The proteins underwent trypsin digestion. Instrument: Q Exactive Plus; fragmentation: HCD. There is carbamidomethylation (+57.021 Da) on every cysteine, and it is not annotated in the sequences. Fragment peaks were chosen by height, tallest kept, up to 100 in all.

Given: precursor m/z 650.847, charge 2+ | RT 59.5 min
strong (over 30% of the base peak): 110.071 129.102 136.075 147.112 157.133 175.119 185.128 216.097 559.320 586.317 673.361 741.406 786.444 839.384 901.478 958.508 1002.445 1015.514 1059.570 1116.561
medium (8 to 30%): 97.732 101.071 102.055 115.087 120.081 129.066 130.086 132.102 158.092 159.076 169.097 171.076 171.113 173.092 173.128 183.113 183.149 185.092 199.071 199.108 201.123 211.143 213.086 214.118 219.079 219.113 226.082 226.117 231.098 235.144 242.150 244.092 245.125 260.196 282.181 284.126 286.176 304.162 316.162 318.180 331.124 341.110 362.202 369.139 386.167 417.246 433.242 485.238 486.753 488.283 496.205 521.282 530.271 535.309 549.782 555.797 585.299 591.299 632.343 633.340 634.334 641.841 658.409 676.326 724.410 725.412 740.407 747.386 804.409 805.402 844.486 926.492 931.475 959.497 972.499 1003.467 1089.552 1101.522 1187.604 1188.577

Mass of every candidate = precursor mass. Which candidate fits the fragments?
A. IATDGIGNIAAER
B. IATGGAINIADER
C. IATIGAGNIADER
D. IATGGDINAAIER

IATGGDINAAIER (D).

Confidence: 99%
Peaks accounted for: 175.119 y1 | 304.162 y2 | 417.246 y3 | 488.283 y4 | 559.320 y5 | 673.361 y6 | 786.444 y7 | 901.478 y8 | 958.508 y9 | 1015.514 y10 | 1116.561 y11 | 1187.604 y12 | 185.128 b2 | 286.176 b3 | 158.092 y1-17 | 549.782 y11-18^2+ | 585.299 y12-18^2+ | 157.133 a2 | 641.841 precursor-18^2+ | 216.097 int. TGG | 331.124 int. TGGD | 102.055 E immonium